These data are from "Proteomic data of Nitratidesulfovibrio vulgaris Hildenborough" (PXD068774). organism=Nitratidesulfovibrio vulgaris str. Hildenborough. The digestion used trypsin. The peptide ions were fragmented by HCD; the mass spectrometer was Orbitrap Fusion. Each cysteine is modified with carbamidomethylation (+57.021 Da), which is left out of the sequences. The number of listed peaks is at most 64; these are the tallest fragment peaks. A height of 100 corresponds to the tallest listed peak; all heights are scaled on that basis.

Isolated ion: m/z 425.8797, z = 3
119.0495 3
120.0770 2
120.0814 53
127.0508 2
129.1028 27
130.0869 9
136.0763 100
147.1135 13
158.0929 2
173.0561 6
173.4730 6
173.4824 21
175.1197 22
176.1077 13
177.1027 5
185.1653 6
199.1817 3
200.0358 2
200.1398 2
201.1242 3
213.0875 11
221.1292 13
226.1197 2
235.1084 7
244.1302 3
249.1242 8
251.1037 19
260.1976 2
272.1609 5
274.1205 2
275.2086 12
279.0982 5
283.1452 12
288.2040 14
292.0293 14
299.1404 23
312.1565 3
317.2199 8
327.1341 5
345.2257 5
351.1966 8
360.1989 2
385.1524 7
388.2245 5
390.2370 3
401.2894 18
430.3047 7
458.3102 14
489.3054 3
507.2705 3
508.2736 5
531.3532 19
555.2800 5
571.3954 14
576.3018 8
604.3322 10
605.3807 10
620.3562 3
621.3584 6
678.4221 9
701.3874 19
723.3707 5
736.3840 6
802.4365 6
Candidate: YYFTPDVDKK (very high)
Elemental formula: C61H86N12O18; Precursor error: -0.8 ppm; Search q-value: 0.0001; Protein: Biotin attachment protein (DVU_2224, Q729X3); Protein's organism: Nitratidesulfovibrio vulgaris; Neutral mass: 1274.617 Da
Peak assignments:
120.08	imm(F)
129.10	y1-H2O
130.09	y1-NH3
136.08	imm(Y)
147.11	y1
275.21	y2
299.14	a2
312.16	internal-PDV
327.13	b2
351.20	y6 2+
390.24	y3
489.31	y4
555.28	internal-PDVDK
604.33	y5
701.39	y6
802.44	y7